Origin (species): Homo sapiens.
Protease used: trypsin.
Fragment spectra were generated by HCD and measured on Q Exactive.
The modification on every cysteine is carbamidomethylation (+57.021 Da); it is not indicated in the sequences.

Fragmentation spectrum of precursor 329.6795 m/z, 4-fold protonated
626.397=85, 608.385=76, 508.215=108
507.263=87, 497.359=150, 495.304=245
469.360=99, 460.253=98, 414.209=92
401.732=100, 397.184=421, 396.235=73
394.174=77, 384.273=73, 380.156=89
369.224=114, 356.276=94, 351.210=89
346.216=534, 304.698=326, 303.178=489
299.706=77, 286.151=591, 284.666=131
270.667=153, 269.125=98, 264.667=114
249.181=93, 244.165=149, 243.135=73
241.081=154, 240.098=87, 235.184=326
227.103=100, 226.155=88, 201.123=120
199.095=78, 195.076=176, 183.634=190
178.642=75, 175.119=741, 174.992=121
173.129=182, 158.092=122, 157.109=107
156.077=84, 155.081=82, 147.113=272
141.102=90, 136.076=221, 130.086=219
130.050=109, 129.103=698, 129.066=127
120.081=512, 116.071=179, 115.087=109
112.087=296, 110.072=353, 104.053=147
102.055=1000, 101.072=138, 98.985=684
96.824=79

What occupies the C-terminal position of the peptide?
Arginine, written R.

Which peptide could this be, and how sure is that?
#1 RKVLEEEEQR (confident, 98%)

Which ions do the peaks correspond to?
imm(Q) (101.072) | imm(E) (102.055) | imm(R-NH3) (112.087) | y1-H2O (157.109) | y1-NH3 (158.092) | y1 (175.119) | b3-H2O²⁺ (183.634) | b4²⁺ (249.181) | y2-NH3 (286.151) | y2 (303.178) | b5-H2O²⁺ (304.698) | a3 (356.276) | b6-H2O²⁺ (369.224) | b3 (384.273) | y3-H2O (414.209) | a4 (469.360) | b4 (497.359) | b8²⁺ (507.263) | b5-H2O (608.385) | b5 (626.397)